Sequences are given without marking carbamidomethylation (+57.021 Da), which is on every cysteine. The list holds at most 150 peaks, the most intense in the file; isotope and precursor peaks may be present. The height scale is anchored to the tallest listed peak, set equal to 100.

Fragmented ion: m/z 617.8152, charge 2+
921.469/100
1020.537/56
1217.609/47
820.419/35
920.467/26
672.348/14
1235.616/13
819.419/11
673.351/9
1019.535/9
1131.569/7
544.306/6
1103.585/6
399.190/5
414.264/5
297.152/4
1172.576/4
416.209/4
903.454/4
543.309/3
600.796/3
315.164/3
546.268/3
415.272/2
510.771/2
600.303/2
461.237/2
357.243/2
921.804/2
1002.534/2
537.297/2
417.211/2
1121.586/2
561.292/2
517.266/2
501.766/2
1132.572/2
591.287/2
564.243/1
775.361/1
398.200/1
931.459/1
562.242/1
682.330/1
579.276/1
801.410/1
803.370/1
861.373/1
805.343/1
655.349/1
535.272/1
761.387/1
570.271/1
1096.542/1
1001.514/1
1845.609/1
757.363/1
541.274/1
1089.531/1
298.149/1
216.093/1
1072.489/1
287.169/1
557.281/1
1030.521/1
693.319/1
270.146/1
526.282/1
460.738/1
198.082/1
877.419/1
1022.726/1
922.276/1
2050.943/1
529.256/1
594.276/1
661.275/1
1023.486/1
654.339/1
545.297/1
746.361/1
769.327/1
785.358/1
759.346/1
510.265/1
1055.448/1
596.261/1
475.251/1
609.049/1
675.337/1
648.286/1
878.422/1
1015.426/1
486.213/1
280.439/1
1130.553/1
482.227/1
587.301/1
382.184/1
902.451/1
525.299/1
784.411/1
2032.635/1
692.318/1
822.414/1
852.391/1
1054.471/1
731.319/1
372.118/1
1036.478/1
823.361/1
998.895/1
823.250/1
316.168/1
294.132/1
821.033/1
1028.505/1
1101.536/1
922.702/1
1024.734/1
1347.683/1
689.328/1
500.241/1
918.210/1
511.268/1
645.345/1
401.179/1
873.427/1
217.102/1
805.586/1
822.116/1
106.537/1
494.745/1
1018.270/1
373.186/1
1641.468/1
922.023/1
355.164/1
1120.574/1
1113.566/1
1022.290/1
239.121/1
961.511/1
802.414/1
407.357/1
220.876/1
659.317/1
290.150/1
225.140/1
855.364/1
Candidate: NTVTFEEGPIK
Confidence: almost certain, 99%
Modifications: none; Precursor mass error: -6.7 ppm; Share of listed intensity explained: 24%; Bonds covered: 8 of 10; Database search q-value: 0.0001; Measured neutral mass: 1233.616 Da
Fragment assignments: y8 at 920.47, y6 at 672.35, y7 at 819.42, y6 isotope at 673.35, y9 at 1019.54, b4-NH3 at 399.19, y4 at 414.26, b3-H2O at 297.15, b4 at 416.21, y8-NH3 at 903.45, y5 at 543.31, b3 at 315.16, y3 at 357.24, b4 isotope at 417.21, y9-NH3^2+ at 501.77, b4-H2O at 398.20, y7-H2O at 801.41, y9-H2O at 1001.51, b2 at 216.09, a3 at 287.17, y5-NH3 at 526.28, y8^2+ at 460.74, b2-H2O at 198.08, y6-H2O at 654.34, y9^2+ at 510.27, y8-H2O at 902.45, y5-H2O at 525.30, b6 at 692.32, b3 isotope at 316.17, y10 at 1120.57, y7-H2O isotope at 802.41

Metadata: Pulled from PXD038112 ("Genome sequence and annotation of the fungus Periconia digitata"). Sample from Periconia digitata. Mycelium ground in liquid nitrogen, sequential Tris/NaCl/urea/guanidine extraction, reduction, alkylation, trypsin digestion, C18 cleanup; nanoUHPLC timsTOF Pro PASEF DDA, Aurora C18 column, 57 min gradient. The peptides come from proteins digested with trypsin. The instrument used was timsTOF Pro.